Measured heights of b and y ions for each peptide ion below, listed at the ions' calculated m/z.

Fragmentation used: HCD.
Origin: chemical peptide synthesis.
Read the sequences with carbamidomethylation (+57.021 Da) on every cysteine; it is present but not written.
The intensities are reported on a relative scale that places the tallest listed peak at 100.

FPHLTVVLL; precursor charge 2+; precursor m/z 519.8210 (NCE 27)
132.102 -- 39 y_1
245.186 -- 48 y_2
348.197 -- 3 b_6²⁺
382.187 -- 3 b_3
397.732 -- 3 b_7²⁺
495.271 -- 6 b_4
596.319 -- 4 b_5
695.388 -- 30 b_6
794.456 -- 100 b_7
907.540 -- 36 b_8

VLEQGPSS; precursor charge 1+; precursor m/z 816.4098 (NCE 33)
213.160 -- 72 b_2
290.135 -- 100 y_3
342.202 -- 51 b_3
347.156 -- 100 y_4
475.215 -- 37 y_5
527.282 -- 37 b_5
604.257 -- 24 y_6

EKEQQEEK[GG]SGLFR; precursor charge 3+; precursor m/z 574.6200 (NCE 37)
175.119 -- 20 y_1
258.145 -- 7 b_2
322.187 -- 12 y_2
387.187 -- 5 b_3
411.235 -- 3 y_6²⁺
435.271 -- 7 y_3
492.293 -- 40 y_4
515.246 -- 2 b_4
579.325 -- 100 y_5
643.305 -- 3 b_5
772.347 -- 3 b_6
821.463 -- 16 y_6
901.390 -- 4 b_7
950.505 -- 8 y_7
1079.548 -- 6 y_8
1207.607 -- 3 y_9

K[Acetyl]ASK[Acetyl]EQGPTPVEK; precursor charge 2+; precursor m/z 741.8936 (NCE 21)
147.113 -- 30 y_1
242.150 -- 64 b_2
276.155 -- 44 y_2
329.182 -- 15 b_3
472.277 -- 91 y_4
499.287 -- 24 b_4
621.322 -- 29 y_11²⁺
628.330 -- 27 b_5
670.377 -- 25 y_6
727.398 -- 77 y_7
756.389 -- 45 b_6
813.410 -- 18 b_7
855.457 -- 30 y_8
984.500 -- 56 y_9
1011.511 -- 59 b_9
1154.605 -- 21 y_10
1207.632 -- 43 b_11
1241.637 -- 100 y_11
1312.674 -- 6 y_12
1336.674 -- 31 b_12

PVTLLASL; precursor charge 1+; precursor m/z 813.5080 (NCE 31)
197.128 -- 32 b_2
298.176 -- 99 b_3
411.260 -- 100 b_4
524.344 -- 51 b_5
595.381 -- 23 b_6
682.413 -- 13 b_7

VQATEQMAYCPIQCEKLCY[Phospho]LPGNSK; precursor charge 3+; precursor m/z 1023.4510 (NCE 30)
147.113 -- 2 y_1
228.134 -- 73 b_2
234.145 -- 6 y_2
299.171 -- 30 b_3
348.188 -- 5 y_3
400.219 -- 8 b_4
405.209 -- 4 y_4
502.262 -- 100 y_5
529.262 -- 9 b_5
615.346 -- 14 y_6
657.320 -- 6 b_6
774.833 -- 6 y_12²⁺
788.361 -- 7 b_7
838.862 -- 4 y_13²⁺
858.376 -- 6 y_7
859.398 -- 8 b_8
895.404 -- 5 y_14²⁺
943.931 -- 32 y_15²⁺
1018.406 -- 11 y_8
1022.461 -- 3 b_9
1105.478 -- 21 y_17²⁺
1105.989 -- 39 b_18²⁺
1131.490 -- 9 y_9
1140.996 -- 30 y_18²⁺
1182.492 -- 2 b_10
1206.516 -- 18 y_19²⁺
1259.585 -- 4 y_10
1270.546 -- 3 y_20²⁺
1335.067 -- 4 y_21²⁺
1385.591 -- 10 y_22²⁺
1388.628 -- 2 y_11
1421.109 -- 11 y_23²⁺
1548.659 -- 3 y_12

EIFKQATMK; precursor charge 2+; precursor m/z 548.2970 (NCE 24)
147.113 -- 27 y_1
243.134 -- 27 b_2
278.153 -- 14 y_2
353.699 -- 4 y_6²⁺
379.201 -- 5 y_3
427.234 -- 62 y_7²⁺
450.238 -- 13 y_4
483.776 -- 21 y_8²⁺
578.297 -- 24 y_5
706.392 -- 26 y_6
717.393 -- 6 b_6
818.441 -- 10 b_7
853.460 -- 100 y_7
949.481 -- 18 b_8

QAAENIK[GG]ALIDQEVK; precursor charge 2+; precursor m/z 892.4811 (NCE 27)
147.113 -- 11 y_1
200.103 -- 16 b_2
246.181 -- 18 y_2
271.140 -- 15 b_3
375.224 -- 10 y_3
400.183 -- 10 b_4
503.282 -- 23 y_4
514.226 -- 10 b_5
579.330 -- 4 y_9²⁺
618.309 -- 60 y_5
627.310 -- 14 b_6
635.872 -- 12 y_10²⁺
692.893 -- 16 y_11²⁺
731.393 -- 41 y_6
757.415 -- 9 y_12²⁺
792.933 -- 24 y_13²⁺
828.452 -- 10 y_14²⁺
844.477 -- 50 y_7
869.448 -- 13 b_7
915.515 -- 100 y_8
940.485 -- 8 b_8
1053.569 -- 8 b_9
1157.652 -- 93 y_9
1166.653 -- 6 b_10
1270.737 -- 20 y_10
1281.680 -- 5 b_11
1384.779 -- 24 y_11
1513.822 -- 12 y_12
1584.859 -- 10 y_13

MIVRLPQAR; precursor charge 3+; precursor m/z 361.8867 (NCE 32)
175.119 -- 26 y_1
236.137 -- 3 y_4²⁺
245.132 -- 3 b_2
246.156 -- 5 y_2
370.730 -- 11 y_6²⁺
374.215 -- 4 y_3
420.264 -- 100 y_7²⁺
471.267 -- 35 y_4
476.806 -- 80 y_8²⁺
500.301 -- 2 b_4
584.352 -- 23 y_5

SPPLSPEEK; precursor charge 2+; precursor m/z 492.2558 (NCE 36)
147.113 -- 8 y_1
185.092 -- 41 b_2
276.155 -- 27 y_2
282.145 -- 7 b_3
395.229 -- 5 b_4
400.213 -- 16 y_7²⁺
405.198 -- 5 y_3
448.740 -- 17 y_8²⁺
502.251 -- 90 y_4
589.283 -- 54 y_5
702.367 -- 18 y_6
799.420 -- 100 y_7

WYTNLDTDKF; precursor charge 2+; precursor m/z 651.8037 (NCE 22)
166.086 -- 13 y_1
294.181 -- 8 y_2
350.150 -- 31 b_2
409.208 -- 4 y_3
451.198 -- 8 b_3
477.232 -- 1 y_8²⁺
510.256 -- 12 y_4
558.764 -- 1 y_9²⁺
565.241 -- 1 b_4
569.264 -- 2 b_9²⁺
625.283 -- 19 y_5
678.325 -- 6 b_5
738.367 -- 9 y_6
793.352 -- 4 b_6
852.410 -- 18 y_7
953.457 -- 100 y_8
1009.426 -- 5 b_8
1116.521 -- 25 y_9
1137.521 -- 4 b_9

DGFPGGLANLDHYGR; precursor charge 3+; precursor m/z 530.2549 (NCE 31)
173.056 -- 5 b_2
175.119 -- 5 y_1
232.140 -- 9 y_2
266.635 -- 5 y_4²⁺
320.124 -- 7 b_3
380.690 -- 2 y_6²⁺
395.204 -- 11 y_3
417.177 -- 1 b_4
437.712 -- 5 y_7²⁺
473.230 -- 13 y_8²⁺
532.263 -- 28 y_4
558.283 -- 15 y_10²⁺
586.794 -- 44 y_11²⁺
635.320 -- 100 y_12²⁺
647.290 -- 22 y_5
708.855 -- 1 y_13²⁺
760.374 -- 12 y_6
874.417 -- 20 y_7
945.454 -- 22 y_8
1058.538 -- 2 y_9
1115.559 -- 4 y_10
1172.581 -- 8 y_11

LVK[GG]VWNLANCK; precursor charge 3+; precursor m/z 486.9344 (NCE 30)
147.113 -- 16 y_1
213.160 -- 20 b_2
303.157 -- 6 y_5²⁺
307.143 -- 28 y_2
370.726 -- 3 b_5²⁺
421.186 -- 43 y_3
427.748 -- 4 b_6²⁺
455.298 -- 12 b_3
492.223 -- 100 y_4
554.366 -- 12 b_4
605.308 -- 80 y_5
623.822 -- 11 y_9²⁺
673.356 -- 4 y_10²⁺
719.350 -- 29 y_6
740.445 -- 10 b_5
854.488 -- 13 b_6
905.430 -- 25 y_7
1004.498 -- 7 y_8

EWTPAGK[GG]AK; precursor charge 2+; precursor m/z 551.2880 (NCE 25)
147.113 -- 2 y_1
218.150 -- 3 y_2
316.129 -- 15 b_2
343.203 -- 36 y_6²⁺
393.727 -- 14 y_7²⁺
417.177 -- 11 b_3
517.309 -- 8 y_4
588.346 -- 6 y_5
685.399 -- 100 y_6
786.447 -- 30 y_7